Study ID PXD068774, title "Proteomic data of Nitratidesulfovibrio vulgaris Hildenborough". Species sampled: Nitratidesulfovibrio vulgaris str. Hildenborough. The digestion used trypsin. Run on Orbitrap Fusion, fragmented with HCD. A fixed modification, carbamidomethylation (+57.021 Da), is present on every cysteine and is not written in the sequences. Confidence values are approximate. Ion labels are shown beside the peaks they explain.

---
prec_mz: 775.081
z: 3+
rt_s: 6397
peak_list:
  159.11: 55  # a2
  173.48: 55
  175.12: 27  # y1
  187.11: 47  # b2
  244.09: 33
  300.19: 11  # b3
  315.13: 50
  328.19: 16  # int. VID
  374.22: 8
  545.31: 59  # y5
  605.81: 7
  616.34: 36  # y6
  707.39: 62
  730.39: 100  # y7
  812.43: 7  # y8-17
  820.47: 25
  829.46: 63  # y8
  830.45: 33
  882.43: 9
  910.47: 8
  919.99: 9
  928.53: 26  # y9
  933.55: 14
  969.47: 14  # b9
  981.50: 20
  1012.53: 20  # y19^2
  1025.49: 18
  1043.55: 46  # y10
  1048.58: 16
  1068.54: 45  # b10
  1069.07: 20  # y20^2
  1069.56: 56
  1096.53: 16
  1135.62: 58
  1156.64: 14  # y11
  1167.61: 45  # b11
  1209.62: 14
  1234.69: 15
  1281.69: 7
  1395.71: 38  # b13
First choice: SVLADDRPDVVIDVVNAGALER (99%)
Formula: C99H167N29O35 | Share of listed intensity explained: 56% | Cleavages seen: 12 of 21 | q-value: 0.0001 | Species: Nitratidesulfovibrio vulgaris | Measured neutral mass: 2322.221 Da